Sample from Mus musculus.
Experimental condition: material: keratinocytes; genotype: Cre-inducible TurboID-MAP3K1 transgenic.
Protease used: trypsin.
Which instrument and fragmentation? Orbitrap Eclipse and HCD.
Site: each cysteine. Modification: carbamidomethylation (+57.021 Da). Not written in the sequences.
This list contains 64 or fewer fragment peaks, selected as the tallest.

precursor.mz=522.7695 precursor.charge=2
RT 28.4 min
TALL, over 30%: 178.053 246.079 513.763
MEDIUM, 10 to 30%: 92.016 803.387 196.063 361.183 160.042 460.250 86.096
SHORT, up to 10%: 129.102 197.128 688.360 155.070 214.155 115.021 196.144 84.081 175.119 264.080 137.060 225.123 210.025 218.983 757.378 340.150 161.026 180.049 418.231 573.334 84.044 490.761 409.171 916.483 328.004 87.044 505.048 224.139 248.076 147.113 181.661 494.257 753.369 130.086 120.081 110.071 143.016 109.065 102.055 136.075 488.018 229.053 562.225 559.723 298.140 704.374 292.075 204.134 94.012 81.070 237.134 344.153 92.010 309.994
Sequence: QLDS[Formyl]IVGER (0.90)
Formula: C43H73N13O17
Share of listed intensity explained: 30%
Measured neutral mass: 1043.524 Da
Order not shown by the fragments: Q1-L2, G7-E8
Fragment ions:
- immonium E-H2O, 84.04
- immonium L/I, 86.10
- immonium E, 102.06
- y1, 175.12
- a2, 214.16
- b2-H2O, 224.14
- b2-NH3, 225.12
- b3-NH3, 340.15
- y3-NH3, 344.15
- y3, 361.18
- y4, 460.25
- parent-H2O 2+, 513.76
- y5, 573.33
- y6, 688.36
- y7, 803.39